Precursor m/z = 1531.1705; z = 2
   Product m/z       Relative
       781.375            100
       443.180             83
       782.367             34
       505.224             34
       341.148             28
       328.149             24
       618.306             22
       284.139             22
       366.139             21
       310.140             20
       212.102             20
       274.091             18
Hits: {"NPETDTYILFNPWC[Carbamidomethyl]EDDAVYLDNEK": 0.60}
Interpreted peaks: 212.10 is b_2 | 284.14 is int PW | 310.14 is int PET-H2O | 328.15 is int PET | 341.15 is b_3 | 443.18 is int PETD | 505.22 is y_4 | 618.31 is y_5 | 781.38 is y_6

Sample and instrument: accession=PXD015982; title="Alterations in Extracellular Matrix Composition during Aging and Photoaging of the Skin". The material is from Homo sapiens. Sample details: material: skin, inner arm (sun-protected); extract: cellular fraction (NaCl/CHAPS). Digestion protease: trypsin. Spectra were acquired on LTQ Orbitrap Velos.